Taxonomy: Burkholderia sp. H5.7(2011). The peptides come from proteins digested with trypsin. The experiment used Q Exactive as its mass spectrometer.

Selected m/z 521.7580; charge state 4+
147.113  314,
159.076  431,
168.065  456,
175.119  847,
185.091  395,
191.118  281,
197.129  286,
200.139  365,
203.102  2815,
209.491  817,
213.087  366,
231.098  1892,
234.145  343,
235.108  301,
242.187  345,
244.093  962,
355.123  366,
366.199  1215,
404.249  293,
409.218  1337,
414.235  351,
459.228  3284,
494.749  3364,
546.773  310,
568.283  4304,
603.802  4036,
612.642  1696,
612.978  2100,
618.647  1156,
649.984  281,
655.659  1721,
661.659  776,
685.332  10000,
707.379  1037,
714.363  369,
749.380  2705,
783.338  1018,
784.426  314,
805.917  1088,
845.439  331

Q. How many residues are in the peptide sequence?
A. A total of 18 residues.

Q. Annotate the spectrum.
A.
685.332,y12++
568.283,y10++
603.802,y11++
494.749,y9++
459.228,y8++
203.102,a2
749.380,y13++
231.098,b2
366.199,y6++
618.647,y16+++
805.917,y14++
244.093,int EN
175.119,y1
661.659,y17+++
714.363,y6-NH3
213.087,b2-H2O
242.187,int LK
235.108,int YA

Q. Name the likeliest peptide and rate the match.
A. TEENLKYAFAGESQANRR - 99%

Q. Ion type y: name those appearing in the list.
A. y1, y6, y8, y9, y10, y11, y12, y13, y14, y16 and y17.

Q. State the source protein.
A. Rubrerythrin (BGV66_16430, A0A108NGF1, Burkholderia ubonensis), residues 9 to 26.

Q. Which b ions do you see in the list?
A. b2.

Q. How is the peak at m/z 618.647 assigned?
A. The signal at m/z 618.647 is annotated y16+++: the last 16 residues (ENLKYAFAGESQANRR), charge 3+.